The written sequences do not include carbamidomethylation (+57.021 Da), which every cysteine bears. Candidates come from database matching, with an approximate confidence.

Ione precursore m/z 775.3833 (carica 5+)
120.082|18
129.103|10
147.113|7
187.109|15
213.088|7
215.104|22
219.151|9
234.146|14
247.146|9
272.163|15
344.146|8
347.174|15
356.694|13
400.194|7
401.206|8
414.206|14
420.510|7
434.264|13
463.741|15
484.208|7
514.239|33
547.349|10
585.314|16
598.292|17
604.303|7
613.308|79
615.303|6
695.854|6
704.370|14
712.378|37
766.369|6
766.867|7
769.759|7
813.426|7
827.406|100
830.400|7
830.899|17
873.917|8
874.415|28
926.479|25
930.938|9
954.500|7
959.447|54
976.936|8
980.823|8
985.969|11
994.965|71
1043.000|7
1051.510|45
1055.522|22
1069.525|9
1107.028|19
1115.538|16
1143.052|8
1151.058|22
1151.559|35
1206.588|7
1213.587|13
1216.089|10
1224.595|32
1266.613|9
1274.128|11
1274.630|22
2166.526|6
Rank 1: RQDNVVDVETGIVFAQLAGNSGASTHHDMFELSLSK
Reliability: 99%
PTMs: none
Elemental formula: C166H262N48O57S
Mass error: +0.1 ppm
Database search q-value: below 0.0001
Precursor neutral mass: 3871.880 Da
Order not shown by the fragments: R1-D3, T10-G11, G22-A23, S24-H26, M29-E31, S33-L34
Annotated peaks: y1 (147.113), y2 (234.146), y4 (434.264), y5 (547.349), y8 (954.500), y9 (1069.525), y10 (1206.588), y13++ (766.369), y15++ (830.400), y16++ (873.917), y17++ (930.938), y18++ (959.447), y19++ (994.965), y20++ (1051.510), y21++ (1115.538), y22++ (1151.058), y23++ (1224.595), y24++ (1274.128), b3 (400.194), b4 (514.239), b5 (613.308), b6 (712.378), b6++ (356.694), b7 (827.406), b7++ (414.206), b8 (926.479), b8++ (463.741), b9 (1055.522), b11 (1213.587), y1-H2O (129.103), y19-H2O++ (985.969), y20-NH3++ (1043.000), y21-NH3++ (1107.028), y23-NH3++ (1216.089), b11-H2O++ (598.292), b13-H2O++ (704.370), b15-H2O++ (813.426), a5 (585.314), internal-VD-CO (187.109), internal-VD (215.104), internal-VF-CO (219.151), internal-VF (247.146), internal-TGI (272.163), internal-DVE (344.146), internal-FAQ (347.174), internal-ETGI (401.206), imm. F (120.082), y13++ iso1 (766.867), y22++ iso1 (1151.559), y24++ iso1 (1274.630)

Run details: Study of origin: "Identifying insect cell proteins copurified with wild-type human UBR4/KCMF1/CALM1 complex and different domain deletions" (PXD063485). Taxon: Trichoplusia ni. Sample details: strain: High Five cells; material: purified recombinant human UBR4/KCMF1/CALM1 complex with copurified insect proteins; extract: HisTrap affinity and size-exclusion purification. Protease for the digest: trypsin. Fragment spectra were generated by HCD and measured on Orbitrap Exploris 480.